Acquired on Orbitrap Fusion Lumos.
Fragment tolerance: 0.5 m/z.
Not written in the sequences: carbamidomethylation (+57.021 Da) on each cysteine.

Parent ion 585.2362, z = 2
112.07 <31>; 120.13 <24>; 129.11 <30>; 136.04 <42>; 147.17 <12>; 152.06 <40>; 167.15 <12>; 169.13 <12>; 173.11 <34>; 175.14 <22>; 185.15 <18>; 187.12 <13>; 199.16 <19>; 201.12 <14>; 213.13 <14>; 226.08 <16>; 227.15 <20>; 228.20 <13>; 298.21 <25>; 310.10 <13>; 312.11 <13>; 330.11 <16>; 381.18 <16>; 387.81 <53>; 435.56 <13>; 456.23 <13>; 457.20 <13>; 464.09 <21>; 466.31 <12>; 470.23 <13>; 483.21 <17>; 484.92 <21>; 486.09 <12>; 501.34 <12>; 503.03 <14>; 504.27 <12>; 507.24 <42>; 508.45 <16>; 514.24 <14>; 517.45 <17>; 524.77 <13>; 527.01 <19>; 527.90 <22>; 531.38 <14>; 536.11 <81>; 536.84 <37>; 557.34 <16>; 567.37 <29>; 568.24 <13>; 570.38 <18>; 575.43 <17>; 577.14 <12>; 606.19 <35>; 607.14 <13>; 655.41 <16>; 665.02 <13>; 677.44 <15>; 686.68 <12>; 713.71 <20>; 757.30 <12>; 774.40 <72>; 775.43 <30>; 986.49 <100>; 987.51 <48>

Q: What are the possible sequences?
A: LS[+79.9663]DPAVCGDR - very strong, 99%

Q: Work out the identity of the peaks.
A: y1 (175.14) | b3-H3PO4 (298.21) | y7^2 (387.81) | b5-H3PO4 (466.31) | y4 (507.24) | p-H3PO4^2 (536.11) | y5 (606.19) | y5+i (607.14) | y6 (677.44) | y7 (774.40) | y7+i (775.43)

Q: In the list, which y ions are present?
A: y1, y4, y5, y6 and y7.

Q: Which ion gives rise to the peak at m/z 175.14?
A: The annotation at m/z 175.14 is y1, which stands for the last residue (R), charge 1+.